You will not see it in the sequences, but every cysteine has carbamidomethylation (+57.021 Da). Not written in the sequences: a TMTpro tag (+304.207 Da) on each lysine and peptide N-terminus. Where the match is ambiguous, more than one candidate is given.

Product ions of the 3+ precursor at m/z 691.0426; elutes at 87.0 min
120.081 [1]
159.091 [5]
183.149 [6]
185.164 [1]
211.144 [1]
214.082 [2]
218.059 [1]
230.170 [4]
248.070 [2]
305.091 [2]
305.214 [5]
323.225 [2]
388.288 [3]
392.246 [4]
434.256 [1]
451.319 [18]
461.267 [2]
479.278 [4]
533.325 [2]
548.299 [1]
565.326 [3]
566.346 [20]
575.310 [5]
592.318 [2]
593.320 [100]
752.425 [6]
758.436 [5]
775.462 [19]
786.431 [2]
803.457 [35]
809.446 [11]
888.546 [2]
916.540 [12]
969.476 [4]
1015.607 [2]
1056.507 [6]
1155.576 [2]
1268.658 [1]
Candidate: SSNPIIVSCGWDK - 99%
Modified residues: only the fixed ones; Elemental formula: C79[13C]14H149N19[15N]4O27S; Calculated mass: 2070.1065 Da; Mass error: -0.3 ppm; Backbone bonds with an ion: 11 of 12; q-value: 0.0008; Measured neutral mass: 2070.106 Da; Cleavage: one end was not made by the enzyme; Stretches of unproven order: P4-I5
Peak labels: 451.319 -> y1, 566.346 -> y2, 752.425 -> y3, 809.446 -> y4, 969.476 -> y5, 1056.507 -> y6, 1155.576 -> y7, 1268.658 -> y8, 392.246 -> b1, 479.278 -> b2, 593.320 -> b3, 803.457 -> b5, 916.540 -> b6, 1015.607 -> b7, 461.267 -> b2-H2O, 575.310 -> b3-H2O, 786.431 -> b5-NH3, 565.326 -> a3, 775.462 -> a5, 888.546 -> a6, 183.149 -> internal PI-CO, 211.144 -> internal PI, 218.059 -> internal CG, 248.070 -> internal SC, 305.091 -> internal SCG, 159.091 -> immonium W, 305.214 -> intact tag

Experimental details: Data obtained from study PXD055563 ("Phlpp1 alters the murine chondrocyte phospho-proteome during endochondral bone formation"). The sample material stems from Mus musculus. Sample conditions: material: chondrocytes; extract: total protein (unenriched); fraction: 10. Digested with trypsin. The mass spectrometer was Orbitrap Fusion Lumos.